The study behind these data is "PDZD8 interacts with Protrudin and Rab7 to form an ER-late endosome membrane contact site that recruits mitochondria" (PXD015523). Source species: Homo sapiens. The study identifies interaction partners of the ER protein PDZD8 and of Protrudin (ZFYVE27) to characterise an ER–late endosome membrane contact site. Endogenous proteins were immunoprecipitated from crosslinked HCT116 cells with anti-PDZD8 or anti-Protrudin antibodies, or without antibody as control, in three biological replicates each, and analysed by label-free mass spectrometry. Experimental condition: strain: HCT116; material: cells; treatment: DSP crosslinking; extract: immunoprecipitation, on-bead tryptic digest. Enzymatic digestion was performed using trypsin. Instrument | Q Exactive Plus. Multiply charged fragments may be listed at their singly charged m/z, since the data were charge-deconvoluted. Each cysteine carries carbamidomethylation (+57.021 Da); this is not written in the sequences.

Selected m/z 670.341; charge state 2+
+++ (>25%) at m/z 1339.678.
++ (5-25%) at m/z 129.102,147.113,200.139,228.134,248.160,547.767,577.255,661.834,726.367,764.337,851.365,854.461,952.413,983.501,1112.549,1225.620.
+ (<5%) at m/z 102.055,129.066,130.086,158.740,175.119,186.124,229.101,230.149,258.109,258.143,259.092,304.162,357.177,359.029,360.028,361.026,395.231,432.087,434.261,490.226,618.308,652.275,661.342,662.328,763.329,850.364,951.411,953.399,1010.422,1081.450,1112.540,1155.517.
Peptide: NLEEKYESVTK
Confidence in the match: very high
Intensity explained: 71%
Bond coverage: 8 of 10
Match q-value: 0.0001
Source protein: Protein Hook homolog 2 (HOOK2, Q96ED9)
Location: 392-402
Neutral mass: 1338.667 Da
Matched peaks:
| m/z | ion |
|---|---|
| 102.055 | Imm-E |
| 129.102 | y1-H2O |
| 130.086 | y1-NH3 |
| 147.113 | y1 |
| 200.139 | a2 |
| 228.134 | b2 |
| 230.149 | y2-H2O |
| 248.160 | y2 |
| 357.177 | b3 |
| 434.261 | y4 |
| 547.767 | y9-H2O²⁺ |
| 661.342 | precursor-H2O²⁺ |
| 726.367 | y6 |
| 854.461 | y7 |
| 983.501 | y8 |
| 1112.549 | y9 |
| 1225.620 | y10 |
| 1339.678 | precursor |